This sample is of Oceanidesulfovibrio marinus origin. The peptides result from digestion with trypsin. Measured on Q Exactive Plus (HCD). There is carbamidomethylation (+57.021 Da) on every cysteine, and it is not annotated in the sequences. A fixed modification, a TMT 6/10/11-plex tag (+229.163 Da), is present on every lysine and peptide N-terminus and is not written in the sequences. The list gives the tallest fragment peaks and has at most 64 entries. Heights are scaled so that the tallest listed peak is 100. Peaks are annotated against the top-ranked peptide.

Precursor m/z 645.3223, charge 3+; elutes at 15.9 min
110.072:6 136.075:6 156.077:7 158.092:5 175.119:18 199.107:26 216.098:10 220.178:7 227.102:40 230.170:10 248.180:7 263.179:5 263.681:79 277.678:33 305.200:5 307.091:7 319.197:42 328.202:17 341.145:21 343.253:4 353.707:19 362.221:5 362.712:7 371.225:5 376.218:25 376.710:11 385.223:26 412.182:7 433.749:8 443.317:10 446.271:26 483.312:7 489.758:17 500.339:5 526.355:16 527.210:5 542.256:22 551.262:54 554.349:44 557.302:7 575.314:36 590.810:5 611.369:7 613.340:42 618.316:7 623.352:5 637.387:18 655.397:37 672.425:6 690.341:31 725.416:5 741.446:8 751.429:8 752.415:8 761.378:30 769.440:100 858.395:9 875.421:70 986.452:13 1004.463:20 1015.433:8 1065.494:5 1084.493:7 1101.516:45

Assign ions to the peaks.
175.119 is y1; 446.271 is y4; 575.314 is y5; 690.341 is y6; 761.378 is y7; 875.421 is y8; 1004.463 is y9; 1101.516 is y10; 551.262 is y10(2+); 343.253 is b1; 158.092 is y1-NH3; 557.302 is y5-H2O; 858.395 is y8-NH3; 986.452 is y9-H2O; 1084.493 is y10-NH3; 542.256 is y10-H2O(2+); 483.312 is b3-CH4SO; 554.349 is b4-CH4SO; 655.397 is b5-CH4SO; 769.440 is b6-CH4SO; 341.145 is int. NPE; 412.182 is int. PENA; 527.210 is int. PENAD; 230.170 is whole tag

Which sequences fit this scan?
1. LM(ox)GATNPENADEGTIR - 0.99